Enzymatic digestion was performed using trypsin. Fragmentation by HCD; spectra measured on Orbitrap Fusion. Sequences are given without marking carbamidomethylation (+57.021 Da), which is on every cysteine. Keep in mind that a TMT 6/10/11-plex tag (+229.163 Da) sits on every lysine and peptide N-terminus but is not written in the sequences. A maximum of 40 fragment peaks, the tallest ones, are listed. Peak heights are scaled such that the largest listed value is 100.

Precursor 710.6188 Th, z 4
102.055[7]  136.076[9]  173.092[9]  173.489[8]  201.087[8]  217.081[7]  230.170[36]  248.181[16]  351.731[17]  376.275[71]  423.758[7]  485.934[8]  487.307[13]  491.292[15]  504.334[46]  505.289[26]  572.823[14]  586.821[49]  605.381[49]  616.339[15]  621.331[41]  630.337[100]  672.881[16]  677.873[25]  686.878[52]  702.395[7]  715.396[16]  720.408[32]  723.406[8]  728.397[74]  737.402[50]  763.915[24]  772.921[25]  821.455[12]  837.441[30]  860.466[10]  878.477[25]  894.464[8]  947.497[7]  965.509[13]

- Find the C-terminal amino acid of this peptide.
  Lysine (K).

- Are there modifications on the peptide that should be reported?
  Modifications to report: none.

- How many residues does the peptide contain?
  20 residues long.

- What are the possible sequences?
  KDSGYYSLTAENSSGTDTQK
Est. probability: 99%

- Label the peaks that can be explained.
  Imm-E	102.055
Imm-Y	136.076
int. TA	173.092
int. AE	201.087
int. TD	217.081
cleaved tag	230.170
b2²⁺	351.731
y1	376.275
b4²⁺	423.758
y2-NH3	487.307
y2	504.334
b5²⁺	505.289
b6²⁺	586.821
y3	605.381
b7-H2O²⁺	621.331
b7²⁺	630.337
b8-H2O²⁺	677.873
b8²⁺	686.878
y4-H2O	702.395
y4	720.408
b9-H2O²⁺	728.397
b9²⁺	737.402
b10-H2O²⁺	763.915
b10²⁺	772.921
y5	821.455
b11²⁺	837.441
y6-H2O	860.466
y6	878.477
b12²⁺	894.464
y7-H2O	947.497
y7	965.509

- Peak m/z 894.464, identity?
  The peak at m/z 894.464 is b12²⁺: the first 12 residues (KDSGYYSLTAEN), charge 2+.

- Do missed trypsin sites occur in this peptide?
  Missed sites: 1, after K1.